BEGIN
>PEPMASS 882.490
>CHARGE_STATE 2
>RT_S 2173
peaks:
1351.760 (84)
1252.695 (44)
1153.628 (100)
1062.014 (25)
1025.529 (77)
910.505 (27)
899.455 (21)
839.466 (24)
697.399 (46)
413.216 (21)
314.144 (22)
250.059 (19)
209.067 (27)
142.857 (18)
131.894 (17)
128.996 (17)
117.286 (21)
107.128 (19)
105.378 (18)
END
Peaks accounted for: 697.399 y(6), 839.466 y(8), 910.505 y(9), 1025.529 y(10), 1153.628 y(11), 1252.695 y(12), 1351.760 y(13), 314.144 b(5), 413.216 b(6)
Likeliest peptide: GAGAGVVVKDAAAPSQPLR
Probability: 90%
Cleavages seen: 8 of 18
From protein: Cadherin-related family member 5 (CDHR5, Q9HBB8)
Taxon: Homo sapiens

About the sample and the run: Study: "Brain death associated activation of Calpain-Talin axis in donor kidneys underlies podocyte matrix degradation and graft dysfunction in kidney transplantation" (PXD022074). The sample derives from Homo sapiens. Recorded for this sample: run type: fraction series; material: kidney cortex biopsy, pooled; fraction: gel slice 07. The protein sample was treated with trypsin for digestion. Measurements were performed with Q Exactive HF as the instrument.